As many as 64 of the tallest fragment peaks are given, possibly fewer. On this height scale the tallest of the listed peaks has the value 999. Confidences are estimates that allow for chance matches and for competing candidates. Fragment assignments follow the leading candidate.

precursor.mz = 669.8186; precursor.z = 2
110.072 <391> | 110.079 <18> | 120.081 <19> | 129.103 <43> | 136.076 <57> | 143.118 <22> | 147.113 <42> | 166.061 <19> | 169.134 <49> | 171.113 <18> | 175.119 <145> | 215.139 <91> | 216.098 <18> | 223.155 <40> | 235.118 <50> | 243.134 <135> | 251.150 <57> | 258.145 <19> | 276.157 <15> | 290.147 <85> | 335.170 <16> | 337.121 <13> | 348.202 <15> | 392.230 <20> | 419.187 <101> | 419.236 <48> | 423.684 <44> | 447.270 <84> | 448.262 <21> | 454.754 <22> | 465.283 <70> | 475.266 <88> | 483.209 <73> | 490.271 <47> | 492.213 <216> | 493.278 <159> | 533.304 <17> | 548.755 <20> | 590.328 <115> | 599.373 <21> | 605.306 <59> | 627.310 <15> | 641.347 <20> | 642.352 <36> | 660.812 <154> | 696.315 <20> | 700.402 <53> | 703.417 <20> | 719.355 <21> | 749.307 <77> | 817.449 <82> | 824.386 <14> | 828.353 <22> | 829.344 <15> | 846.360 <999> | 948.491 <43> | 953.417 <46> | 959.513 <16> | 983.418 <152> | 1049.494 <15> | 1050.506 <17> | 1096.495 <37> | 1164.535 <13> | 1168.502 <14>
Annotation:
ion	m/z
y1 +R	175.119
y2 +D	290.147
y3 +E	419.187
y6 +SQD	749.307
y7 +P	846.360
y7++	423.684
y8 +H	983.418
y8++	492.213
y9 +I	1096.495
y9++	548.755
b2 +EL	243.134
b4 +IH	493.278
b5 +P	590.328
b9	1049.494
y7-H2O	828.353
y8-H2O++	483.209
b4-H2O	475.266
a2	215.139
a4	465.283
parent-H2O++	660.812
internal SQ	216.098
internal IH-CO	223.155
internal HP	235.118
internal IH	251.150
internal IHP	348.202
imm H	110.072
b9 M+1	1050.506
First choice: ELIHPSQDEDR (confidence 0.99)
Molecular formula: C55H87N17O22
Monoisotopic mass: 1337.6212 Da
Intensity explained: 75%
Bond coverage: 7 of 10
Protein: Serine/threonine-protein phosphatase 6 regulatory subunit 2 (PPP6R2, O75170)
Organism: Homo sapiens
Neutral mass: 1337.623 Da

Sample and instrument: Sample origin: Homo sapiens. Fragmentation technique: HCD.